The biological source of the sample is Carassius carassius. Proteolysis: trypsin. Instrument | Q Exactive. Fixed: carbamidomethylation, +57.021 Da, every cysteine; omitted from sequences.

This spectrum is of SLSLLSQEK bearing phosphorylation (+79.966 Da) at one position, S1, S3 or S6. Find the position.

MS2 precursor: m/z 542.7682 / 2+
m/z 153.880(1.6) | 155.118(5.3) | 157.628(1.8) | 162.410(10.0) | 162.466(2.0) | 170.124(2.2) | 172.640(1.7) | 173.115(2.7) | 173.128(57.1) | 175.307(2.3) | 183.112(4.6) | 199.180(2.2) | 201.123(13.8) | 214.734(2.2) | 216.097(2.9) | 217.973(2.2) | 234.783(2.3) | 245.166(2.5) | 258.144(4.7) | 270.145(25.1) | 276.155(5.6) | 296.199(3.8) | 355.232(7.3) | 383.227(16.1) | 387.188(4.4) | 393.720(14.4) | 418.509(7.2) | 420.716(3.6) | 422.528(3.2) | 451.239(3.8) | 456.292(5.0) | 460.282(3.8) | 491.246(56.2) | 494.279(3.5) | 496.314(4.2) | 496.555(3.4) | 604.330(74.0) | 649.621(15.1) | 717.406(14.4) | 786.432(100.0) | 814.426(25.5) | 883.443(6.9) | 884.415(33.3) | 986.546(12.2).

b2 at 201.123 and y7 at 884.415 can be explained by S3 but not by S1. Ion evidence (y4 at 491.246, y5 at 604.330 and y6 at 717.406) fits S3, not S6. Localized to S3: SLS(+79.97)LLSQEK.

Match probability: 0.99
Fragment annotation: 276.155 is y2, 491.246 is y4, 604.330 is y5, 717.406 is y6, 884.415 is y7, 201.123 is b2, 258.144 is y2-H2O, 387.188 is y3-NH3, 786.432 is y7-H3PO4, 393.720 is y7-H3PO4++, 183.112 is b2-H2O, 270.145 is b3-H3PO4, 383.227 is b4-H3PO4, 496.314 is b5-H3PO4, 173.128 is a2, 216.097 is internal SQ